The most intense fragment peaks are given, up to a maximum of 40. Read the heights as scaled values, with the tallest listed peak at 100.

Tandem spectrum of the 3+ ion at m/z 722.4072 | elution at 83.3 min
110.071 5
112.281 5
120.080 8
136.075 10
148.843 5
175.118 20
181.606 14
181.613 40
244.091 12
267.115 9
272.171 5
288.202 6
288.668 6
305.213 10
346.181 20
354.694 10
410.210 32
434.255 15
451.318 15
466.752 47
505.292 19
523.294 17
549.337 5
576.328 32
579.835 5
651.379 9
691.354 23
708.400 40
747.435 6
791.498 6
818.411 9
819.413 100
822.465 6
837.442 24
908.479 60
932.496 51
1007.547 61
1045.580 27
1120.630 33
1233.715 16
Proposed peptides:
1. (tmtpro)-EAADQLLIVAEGSYLIR (confidence 0.99)
Calculated monoisotopic mass: 2164.2064 Da
Precursor error: -3.1 ppm
Intensity explained: 67%
Bonds covered: 14 of 16
Protein match: N-chimaerin (CHN1, P15882)
Neutral mass: 2164.200 Da
Stretches of unproven order: S13-L15
Fragment assignments: 136.075 (imm Y), 175.118 (y1), 244.091 (internal DQ), 288.202 (y2), 305.213 (whole tag), 434.255 (b1), 505.292 (b2), 576.328 (b3), 651.379 (y5), 691.354 (b4), 708.400 (y6), 819.413 (b5), 837.442 (y7), 908.479 (y8), 932.496 (b6), 1007.547 (y9), 1045.580 (b7), 1120.630 (y10), 1233.715 (y11)

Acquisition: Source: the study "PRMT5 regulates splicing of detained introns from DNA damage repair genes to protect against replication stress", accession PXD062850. The sample was sourced from Homo sapiens. Conditions of this sample: material: Merkel cell carcinoma cells. For digestion, trypsin was used. Data were collected with HCD fragmentation on Orbitrap Eclipse.